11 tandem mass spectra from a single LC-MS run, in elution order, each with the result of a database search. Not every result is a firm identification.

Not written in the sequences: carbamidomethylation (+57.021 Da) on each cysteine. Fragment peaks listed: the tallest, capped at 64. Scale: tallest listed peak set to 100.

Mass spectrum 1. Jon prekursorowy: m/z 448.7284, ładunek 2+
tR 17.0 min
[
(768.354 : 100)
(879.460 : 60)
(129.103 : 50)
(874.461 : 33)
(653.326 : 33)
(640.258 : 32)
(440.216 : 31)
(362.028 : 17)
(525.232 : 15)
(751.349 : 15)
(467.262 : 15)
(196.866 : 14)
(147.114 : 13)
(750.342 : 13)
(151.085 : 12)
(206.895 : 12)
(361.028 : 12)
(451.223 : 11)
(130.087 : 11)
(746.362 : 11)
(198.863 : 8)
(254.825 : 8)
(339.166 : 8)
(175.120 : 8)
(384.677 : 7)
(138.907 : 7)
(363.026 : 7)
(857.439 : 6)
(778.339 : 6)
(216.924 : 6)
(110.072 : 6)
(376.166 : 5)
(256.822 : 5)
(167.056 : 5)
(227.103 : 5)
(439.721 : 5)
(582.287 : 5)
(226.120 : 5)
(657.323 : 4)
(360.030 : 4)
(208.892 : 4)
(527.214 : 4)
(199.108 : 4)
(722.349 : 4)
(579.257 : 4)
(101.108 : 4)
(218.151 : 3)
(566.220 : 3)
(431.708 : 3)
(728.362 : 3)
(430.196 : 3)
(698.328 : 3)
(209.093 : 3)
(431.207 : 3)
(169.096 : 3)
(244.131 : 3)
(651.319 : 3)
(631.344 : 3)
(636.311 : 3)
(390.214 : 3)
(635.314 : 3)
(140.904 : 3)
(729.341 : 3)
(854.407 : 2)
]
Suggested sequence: KGTNYDAK
Certainty: 0.70
Other possibilities: none of these (0.30)
Annotated peaks:
147.114 → y1
218.151 → y2
768.354 → y7
384.677 → y7++
750.342 → b7
129.103 → y1-H2O
130.087 → y1-NH3
376.166 → y7-NH3++
169.096 → b2-NH3
101.108 → a1
722.349 → a7
439.721 → prec-H2O++
440.216 → prec-NH3++

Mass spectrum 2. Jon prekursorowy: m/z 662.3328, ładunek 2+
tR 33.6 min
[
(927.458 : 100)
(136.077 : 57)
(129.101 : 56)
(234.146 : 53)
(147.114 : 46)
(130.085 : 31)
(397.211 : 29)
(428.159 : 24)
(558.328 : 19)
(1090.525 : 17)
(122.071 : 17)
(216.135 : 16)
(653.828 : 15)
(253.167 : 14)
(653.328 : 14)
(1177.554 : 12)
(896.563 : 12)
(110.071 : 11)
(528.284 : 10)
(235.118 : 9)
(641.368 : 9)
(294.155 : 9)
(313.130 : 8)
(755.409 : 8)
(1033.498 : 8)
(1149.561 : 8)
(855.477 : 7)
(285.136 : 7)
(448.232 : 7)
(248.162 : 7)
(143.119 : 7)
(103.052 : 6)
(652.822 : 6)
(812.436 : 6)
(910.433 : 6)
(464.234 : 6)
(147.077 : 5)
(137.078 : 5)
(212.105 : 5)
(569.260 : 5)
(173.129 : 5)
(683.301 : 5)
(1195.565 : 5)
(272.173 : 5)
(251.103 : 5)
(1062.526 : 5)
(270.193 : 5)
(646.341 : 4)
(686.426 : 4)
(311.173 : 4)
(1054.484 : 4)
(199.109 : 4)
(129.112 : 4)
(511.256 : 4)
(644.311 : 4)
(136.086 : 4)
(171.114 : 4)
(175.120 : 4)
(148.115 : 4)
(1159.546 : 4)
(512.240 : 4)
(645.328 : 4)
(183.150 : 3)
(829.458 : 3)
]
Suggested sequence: LREELNGDYSK
Certainty: 0.99
Annotated peaks:
147.114 → y1
234.146 → y2
397.211 → y3
512.240 → y4
569.260 → y5
285.136 → y5++
683.301 → y6
1054.484 → y9
270.193 → b2
528.284 → b4
641.368 → b5
755.409 → b6
812.436 → b7
927.458 → b8
464.234 → b8++
1090.525 → b9
1177.554 → b10
129.101 → y1-H2O
130.085 → y1-NH3
216.135 → y2-H2O
253.167 → b2-NH3
511.256 → b4-NH3
910.433 → b8-NH3
1159.546 → b10-H2O
1062.526 → a9
1149.561 → a10
653.328 → prec-H2O++
653.828 → prec-NH3++
251.103 → internal YS
136.077 → Imm-Y
137.078 → Imm-Y 13C
148.115 → y1 13C

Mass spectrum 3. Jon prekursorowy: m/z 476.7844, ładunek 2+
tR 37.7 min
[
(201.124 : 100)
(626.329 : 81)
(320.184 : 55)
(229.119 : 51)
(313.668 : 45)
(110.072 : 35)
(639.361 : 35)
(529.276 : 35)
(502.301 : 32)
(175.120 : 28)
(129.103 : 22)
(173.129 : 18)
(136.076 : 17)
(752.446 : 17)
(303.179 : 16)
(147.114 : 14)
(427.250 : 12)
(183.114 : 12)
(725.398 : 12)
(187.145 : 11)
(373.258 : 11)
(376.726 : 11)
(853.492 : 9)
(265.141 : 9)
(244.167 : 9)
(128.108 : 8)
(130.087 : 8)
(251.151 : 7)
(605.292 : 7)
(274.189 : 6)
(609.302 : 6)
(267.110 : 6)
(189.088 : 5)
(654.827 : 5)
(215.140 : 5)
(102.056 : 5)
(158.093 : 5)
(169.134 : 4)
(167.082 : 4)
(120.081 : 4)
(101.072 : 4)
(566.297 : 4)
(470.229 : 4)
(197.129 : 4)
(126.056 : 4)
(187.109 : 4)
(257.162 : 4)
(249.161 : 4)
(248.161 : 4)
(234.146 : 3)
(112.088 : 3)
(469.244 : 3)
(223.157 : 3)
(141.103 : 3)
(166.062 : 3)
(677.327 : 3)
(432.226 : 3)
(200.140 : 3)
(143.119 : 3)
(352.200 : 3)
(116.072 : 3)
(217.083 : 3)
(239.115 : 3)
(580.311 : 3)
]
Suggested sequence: VTLHEVVR
Certainty: 0.99
Annotated peaks:
175.120 → y1
274.189 → y2
373.258 → y3
502.301 → y4
639.361 → y5
320.184 → y5++
752.446 → y6
376.726 → y6++
853.492 → y7
427.250 → y7++
201.124 → b2
580.311 → b5
158.093 → y1-NH3
257.162 → y2-NH3
183.114 → b2-H2O
173.129 → a2
187.145 → internal TL-CO
197.129 → internal TL-H2O
215.140 → internal TL
223.157 → internal LH-CO
239.115 → internal HE-CO
251.151 → internal LH
267.110 → internal HE
352.200 → internal TLH
102.056 → Imm-E
110.072 → Imm-H
112.088 → Imm-R-NH3
Probable co-eluting peptide: DIVPPEQR (2+, m/z 477.26): b2 229.119, y2 303.179, y3 432.226, y4 529.276, y5 626.329, y6 725.398

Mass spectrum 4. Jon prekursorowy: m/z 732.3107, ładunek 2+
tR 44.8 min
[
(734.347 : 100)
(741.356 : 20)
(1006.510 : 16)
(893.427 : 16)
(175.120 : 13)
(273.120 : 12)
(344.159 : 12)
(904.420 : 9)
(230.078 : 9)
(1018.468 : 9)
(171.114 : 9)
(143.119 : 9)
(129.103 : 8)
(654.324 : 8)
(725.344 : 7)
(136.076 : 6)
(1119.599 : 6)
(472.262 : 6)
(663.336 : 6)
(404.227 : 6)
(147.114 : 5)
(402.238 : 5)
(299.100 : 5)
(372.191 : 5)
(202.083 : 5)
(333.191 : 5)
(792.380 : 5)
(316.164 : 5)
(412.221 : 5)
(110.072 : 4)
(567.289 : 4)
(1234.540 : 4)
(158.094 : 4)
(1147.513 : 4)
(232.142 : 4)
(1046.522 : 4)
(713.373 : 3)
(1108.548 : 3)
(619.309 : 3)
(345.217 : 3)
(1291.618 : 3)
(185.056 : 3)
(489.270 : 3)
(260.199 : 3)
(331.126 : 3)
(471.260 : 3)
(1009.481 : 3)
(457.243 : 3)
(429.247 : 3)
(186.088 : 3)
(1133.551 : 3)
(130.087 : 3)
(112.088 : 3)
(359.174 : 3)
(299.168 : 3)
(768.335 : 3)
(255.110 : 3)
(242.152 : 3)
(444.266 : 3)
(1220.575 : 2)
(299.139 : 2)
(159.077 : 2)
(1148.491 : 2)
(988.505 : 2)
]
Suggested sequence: DNSENYSSYATGR
Certainty: 0.99
Annotated peaks:
175.120 → y1
232.142 → y2
333.191 → y3
404.227 → y4
567.289 → y5
654.324 → y6
741.356 → y7
904.420 → y8
1018.468 → y9
1147.513 → y10
1234.540 → y11
230.078 → b2
158.094 → y1-NH3
316.164 → y3-NH3
299.100 → b3-H2O
202.083 → a2
331.126 → internal NSE
112.088 → Imm-R-NH3
136.076 → Imm-Y

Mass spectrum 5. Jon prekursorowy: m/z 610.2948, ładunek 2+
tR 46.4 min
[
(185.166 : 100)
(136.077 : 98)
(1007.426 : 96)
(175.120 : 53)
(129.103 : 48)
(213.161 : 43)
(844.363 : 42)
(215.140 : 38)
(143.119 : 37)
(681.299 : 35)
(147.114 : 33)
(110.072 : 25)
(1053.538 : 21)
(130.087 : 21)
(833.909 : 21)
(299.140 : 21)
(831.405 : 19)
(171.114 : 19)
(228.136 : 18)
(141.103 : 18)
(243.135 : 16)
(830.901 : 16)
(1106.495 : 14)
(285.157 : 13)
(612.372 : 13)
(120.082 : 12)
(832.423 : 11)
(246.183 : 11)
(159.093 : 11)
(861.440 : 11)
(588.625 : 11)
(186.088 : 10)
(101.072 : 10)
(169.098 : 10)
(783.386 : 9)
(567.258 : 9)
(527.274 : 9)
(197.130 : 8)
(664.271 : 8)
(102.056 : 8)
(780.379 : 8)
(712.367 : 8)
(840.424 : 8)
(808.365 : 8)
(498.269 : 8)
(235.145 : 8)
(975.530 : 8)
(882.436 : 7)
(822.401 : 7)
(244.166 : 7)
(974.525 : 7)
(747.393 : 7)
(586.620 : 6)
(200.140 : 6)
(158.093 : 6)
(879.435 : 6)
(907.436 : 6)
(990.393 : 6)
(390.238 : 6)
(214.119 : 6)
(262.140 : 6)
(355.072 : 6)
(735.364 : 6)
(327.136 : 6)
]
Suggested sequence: IVYYNNYDR
Certainty: 0.99
Annotated peaks:
175.120 → y1
567.258 → y4
681.299 → y5
844.363 → y6
1007.426 → y7
1106.495 → y8
213.161 → b2
158.093 → y1-NH3
664.271 → y5-NH3
990.393 → y7-NH3
185.166 → a2
299.140 → internal YY-CO
327.136 → internal YY
136.077 → Imm-Y
Probable co-eluting peptide: EIINLEDKDK (2+, m/z 608.83): y1 147.114, b2 243.135, y2 262.140, y3 390.238, y6 747.393, y7 861.440, y8 974.525

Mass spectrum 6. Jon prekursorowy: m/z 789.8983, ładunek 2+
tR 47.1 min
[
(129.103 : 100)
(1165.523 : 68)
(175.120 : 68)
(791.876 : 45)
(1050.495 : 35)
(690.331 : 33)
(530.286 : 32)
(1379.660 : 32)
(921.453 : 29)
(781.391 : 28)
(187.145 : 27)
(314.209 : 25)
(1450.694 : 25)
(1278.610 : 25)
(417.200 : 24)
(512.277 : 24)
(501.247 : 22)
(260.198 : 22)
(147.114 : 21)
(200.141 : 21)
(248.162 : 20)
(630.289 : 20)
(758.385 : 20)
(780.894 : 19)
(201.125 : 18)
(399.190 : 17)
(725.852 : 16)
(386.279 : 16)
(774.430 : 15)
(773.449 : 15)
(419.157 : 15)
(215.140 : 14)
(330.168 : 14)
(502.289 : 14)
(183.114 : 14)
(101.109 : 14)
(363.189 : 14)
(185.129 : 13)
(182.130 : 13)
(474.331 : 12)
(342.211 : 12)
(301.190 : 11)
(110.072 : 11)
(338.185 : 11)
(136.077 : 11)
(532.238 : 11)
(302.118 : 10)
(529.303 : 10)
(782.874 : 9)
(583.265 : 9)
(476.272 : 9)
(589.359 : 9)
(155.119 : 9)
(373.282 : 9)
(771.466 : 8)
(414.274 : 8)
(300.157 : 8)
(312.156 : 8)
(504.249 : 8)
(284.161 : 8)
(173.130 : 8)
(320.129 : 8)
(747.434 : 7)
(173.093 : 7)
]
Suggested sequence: KATIDEYKEYYR
Certainty: 0.99
Annotated peaks:
175.120 → y1
338.185 → y2
501.247 → y3
630.289 → y4
758.385 → y5
921.453 → y6
1050.495 → y7
1165.523 → y8
583.265 → y8++
1278.610 → y9
1379.660 → y10
690.331 → y10++
1450.694 → y11
725.852 → y11++
200.141 → b2
301.190 → b3
414.274 → b4
529.303 → b5
182.130 → b2-H2O
183.114 → b2-NH3
284.161 → b3-NH3
512.277 → b5-NH3
101.109 → a1
386.279 → a4
780.894 → prec-H2O++
781.391 → prec-NH3++
173.093 → internal AT
187.145 → internal TI-CO
215.140 → internal TI
312.156 → internal TID-H2O
330.168 → internal TID
136.077 → Imm-Y

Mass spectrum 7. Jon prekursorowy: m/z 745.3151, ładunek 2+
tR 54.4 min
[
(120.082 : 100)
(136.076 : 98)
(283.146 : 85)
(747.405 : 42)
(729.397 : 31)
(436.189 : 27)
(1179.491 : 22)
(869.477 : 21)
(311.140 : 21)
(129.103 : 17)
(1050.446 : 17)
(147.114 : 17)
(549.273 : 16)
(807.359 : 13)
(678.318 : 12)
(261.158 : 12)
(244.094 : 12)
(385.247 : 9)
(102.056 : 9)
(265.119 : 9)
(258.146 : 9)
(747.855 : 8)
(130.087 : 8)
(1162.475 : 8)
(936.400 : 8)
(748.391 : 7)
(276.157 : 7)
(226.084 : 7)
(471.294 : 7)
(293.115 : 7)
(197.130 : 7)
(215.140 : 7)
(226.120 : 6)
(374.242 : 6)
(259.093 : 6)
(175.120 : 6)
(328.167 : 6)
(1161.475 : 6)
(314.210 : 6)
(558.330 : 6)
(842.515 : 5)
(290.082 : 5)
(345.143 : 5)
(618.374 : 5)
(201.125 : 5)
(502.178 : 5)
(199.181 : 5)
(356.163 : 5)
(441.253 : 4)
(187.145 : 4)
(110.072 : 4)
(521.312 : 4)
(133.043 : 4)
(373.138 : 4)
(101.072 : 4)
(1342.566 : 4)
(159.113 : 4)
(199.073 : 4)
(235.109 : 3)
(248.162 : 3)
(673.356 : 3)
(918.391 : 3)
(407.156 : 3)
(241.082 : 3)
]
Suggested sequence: FYENEEELCEK
Certainty: 0.99
Annotated peaks:
147.114 → y1
276.157 → y2
436.189 → y3
549.273 → y4
678.318 → y5
807.359 → y6
936.400 → y7
1050.446 → y8
1179.491 → y9
311.140 → b2
129.103 → y1-H2O
130.087 → y1-NH3
258.146 → y2-H2O
918.391 → y7-H2O
1161.475 → y9-H2O
283.146 → a2
226.084 → internal EN-H2O
241.082 → internal EE-H2O
244.094 → internal EN
259.093 → internal EE
265.119 → internal YE-CO
290.082 → internal CE
293.115 → internal YE
373.138 → internal ENE
407.156 → internal YEN
502.178 → internal ENEE
102.056 → Imm-E
120.082 → Imm-F
133.043 → Imm-C(cam)
136.076 → Imm-Y
1162.475 → y9-H2O 13C

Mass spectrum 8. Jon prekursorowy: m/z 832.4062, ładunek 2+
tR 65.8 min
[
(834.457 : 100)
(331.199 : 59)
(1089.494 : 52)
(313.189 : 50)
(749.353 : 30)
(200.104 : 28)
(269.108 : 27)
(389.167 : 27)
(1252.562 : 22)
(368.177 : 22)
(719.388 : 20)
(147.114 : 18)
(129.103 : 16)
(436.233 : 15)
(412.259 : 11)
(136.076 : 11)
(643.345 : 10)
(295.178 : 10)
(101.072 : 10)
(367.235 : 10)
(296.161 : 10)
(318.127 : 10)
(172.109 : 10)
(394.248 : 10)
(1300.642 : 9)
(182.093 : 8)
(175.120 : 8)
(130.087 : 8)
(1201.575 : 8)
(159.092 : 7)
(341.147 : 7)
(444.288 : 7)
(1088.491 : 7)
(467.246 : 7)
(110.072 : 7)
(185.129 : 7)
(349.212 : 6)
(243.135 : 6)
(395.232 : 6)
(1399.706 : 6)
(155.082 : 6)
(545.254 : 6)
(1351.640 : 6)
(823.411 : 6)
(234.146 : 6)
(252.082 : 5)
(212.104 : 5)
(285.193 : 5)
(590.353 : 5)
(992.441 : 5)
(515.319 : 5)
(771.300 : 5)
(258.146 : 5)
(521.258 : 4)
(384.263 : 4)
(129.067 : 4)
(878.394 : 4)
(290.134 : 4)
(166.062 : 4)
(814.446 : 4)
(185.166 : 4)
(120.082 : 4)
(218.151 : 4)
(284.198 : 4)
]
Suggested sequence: QALVYPNEPMSDTAK
Certainty: 0.99
Annotated peaks:
147.114 → y1
218.151 → y2
521.258 → y5
749.353 → y7
878.394 → y8
992.441 → y9
1089.494 → y10
545.254 → y10++
1252.562 → y11
1351.640 → y12
200.104 → b2
313.189 → b3
412.259 → b4
129.103 → y1-H2O
130.087 → y1-NH3
182.093 → b2-H2O
295.178 → b3-H2O
296.161 → b3-NH3
394.248 → b4-H2O
395.232 → b4-NH3
101.072 → a1
172.109 → a2
285.193 → a3
384.263 → a4
823.411 → prec-H2O++
185.129 → internal AL
212.104 → internal PN
284.198 → internal ALV
341.147 → internal PNE
136.076 → Imm-Y

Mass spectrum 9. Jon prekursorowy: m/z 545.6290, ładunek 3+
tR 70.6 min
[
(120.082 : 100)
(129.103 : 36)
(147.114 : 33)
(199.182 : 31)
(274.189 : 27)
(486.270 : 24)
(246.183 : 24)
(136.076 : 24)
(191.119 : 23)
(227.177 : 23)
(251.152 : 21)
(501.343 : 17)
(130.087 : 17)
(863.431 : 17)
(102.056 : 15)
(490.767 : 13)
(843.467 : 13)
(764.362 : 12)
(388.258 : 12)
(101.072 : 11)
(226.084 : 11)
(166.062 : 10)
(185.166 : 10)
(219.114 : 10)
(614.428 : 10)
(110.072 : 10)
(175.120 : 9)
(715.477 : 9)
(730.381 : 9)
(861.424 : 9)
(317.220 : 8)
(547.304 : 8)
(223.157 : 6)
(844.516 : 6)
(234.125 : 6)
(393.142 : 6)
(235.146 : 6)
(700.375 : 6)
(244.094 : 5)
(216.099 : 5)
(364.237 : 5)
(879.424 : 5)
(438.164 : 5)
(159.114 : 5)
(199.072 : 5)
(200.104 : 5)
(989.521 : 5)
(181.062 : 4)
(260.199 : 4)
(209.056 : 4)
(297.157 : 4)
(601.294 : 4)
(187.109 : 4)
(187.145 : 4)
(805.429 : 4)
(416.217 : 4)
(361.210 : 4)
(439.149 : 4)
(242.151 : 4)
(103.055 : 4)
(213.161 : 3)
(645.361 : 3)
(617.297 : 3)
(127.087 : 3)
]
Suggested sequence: FAQSVLKEEEIDVK
Certainty: 0.90
Annotated peaks:
147.114 → y1
246.183 → y2
361.210 → y3
861.424 → y7
989.521 → y8
219.114 → b2
129.103 → y1-H2O
130.087 → y1-NH3
700.375 → y12-NH3++
191.119 → a2
101.072 → Imm-Q
102.056 → Imm-E
120.082 → Imm-F
Probable co-eluting peptide: ILVYDPDVR (2+, m/z 545.30): y1 175.120, b2 227.177, y2 274.189, y4 486.270, y5 601.294, y6 764.362, y7 863.431

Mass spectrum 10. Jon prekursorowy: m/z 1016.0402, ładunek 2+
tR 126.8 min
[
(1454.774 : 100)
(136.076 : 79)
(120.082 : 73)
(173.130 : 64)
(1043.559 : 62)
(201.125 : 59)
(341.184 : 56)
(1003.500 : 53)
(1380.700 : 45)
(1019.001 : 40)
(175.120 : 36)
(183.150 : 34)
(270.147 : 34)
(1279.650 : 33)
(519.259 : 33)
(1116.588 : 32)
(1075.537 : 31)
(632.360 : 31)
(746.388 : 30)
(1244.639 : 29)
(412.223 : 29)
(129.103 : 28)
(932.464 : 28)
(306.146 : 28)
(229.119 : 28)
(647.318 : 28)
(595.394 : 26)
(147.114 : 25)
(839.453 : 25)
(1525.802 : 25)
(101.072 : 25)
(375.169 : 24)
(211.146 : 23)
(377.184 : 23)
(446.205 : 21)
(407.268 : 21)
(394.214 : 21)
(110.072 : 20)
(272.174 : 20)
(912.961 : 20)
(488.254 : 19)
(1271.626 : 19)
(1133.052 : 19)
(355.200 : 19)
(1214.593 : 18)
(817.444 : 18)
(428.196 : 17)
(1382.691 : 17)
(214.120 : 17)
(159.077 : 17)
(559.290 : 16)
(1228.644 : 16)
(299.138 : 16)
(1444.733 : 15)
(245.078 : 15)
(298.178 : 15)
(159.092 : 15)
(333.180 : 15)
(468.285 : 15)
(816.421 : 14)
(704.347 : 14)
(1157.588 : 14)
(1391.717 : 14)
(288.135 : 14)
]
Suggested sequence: SISAFAPISNPSIVQWGEK
Certainty: 0.99
Annotated peaks:
147.114 → y1
333.180 → y3
519.259 → y4
647.318 → y5
746.388 → y6
1043.559 → y9
1244.639 → y11
1454.774 → y13
1525.802 → y14
201.125 → b2
129.103 → y1-H2O
270.147 → b3-H2O
341.184 → b4-H2O
488.254 → b5-H2O
559.290 → b6-H2O
173.130 → a2
288.135 → internal SAF-H2O
298.178 → internal PIS
299.138 → internal SNP
306.146 → internal SAF
377.184 → internal SAFA
412.223 → internal PISN
101.072 → Imm-Q
120.082 → Imm-F
159.092 → Imm-W

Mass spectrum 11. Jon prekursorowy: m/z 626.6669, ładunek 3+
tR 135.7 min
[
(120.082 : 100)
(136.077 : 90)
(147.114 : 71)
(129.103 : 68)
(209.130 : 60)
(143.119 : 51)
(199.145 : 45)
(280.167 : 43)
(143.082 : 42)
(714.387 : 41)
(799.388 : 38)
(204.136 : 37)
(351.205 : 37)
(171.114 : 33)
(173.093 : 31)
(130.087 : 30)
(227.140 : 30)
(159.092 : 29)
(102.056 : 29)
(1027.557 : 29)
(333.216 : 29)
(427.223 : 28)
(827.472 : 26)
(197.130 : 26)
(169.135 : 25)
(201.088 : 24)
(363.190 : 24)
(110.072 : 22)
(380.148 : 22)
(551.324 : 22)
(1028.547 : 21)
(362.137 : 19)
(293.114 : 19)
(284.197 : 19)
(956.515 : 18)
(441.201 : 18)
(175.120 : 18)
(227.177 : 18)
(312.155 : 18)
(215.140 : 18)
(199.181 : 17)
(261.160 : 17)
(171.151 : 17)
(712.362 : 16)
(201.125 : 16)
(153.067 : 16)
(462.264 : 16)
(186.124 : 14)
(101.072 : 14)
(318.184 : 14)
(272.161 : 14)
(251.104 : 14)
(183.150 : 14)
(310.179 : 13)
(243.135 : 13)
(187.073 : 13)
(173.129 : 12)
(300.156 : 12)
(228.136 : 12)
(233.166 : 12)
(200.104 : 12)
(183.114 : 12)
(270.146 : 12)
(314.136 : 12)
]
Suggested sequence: GIILEPVDEISSYVSEK
Certainty: 0.90
Annotated peaks:
147.114 → y1
363.190 → y3
712.362 → y6
799.388 → y7
171.114 → b2
284.197 → b3
129.103 → y1-H2O
130.087 → y1-NH3
173.093 → y3-H2O++
143.119 → a2
312.155 → internal PVD
441.201 → internal EPVD
102.056 → Imm-E
136.077 → Imm-Y

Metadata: Material from Candida albicans was analysed. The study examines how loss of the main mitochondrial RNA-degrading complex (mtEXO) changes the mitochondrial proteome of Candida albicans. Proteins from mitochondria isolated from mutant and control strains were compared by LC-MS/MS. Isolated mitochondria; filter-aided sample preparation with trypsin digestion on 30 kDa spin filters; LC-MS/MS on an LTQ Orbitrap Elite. Recorded for this sample: material: isolated mitochondria; extract: FASP trypsin digest. The digestion used trypsin. Instrument: LTQ Orbitrap Elite, HCD.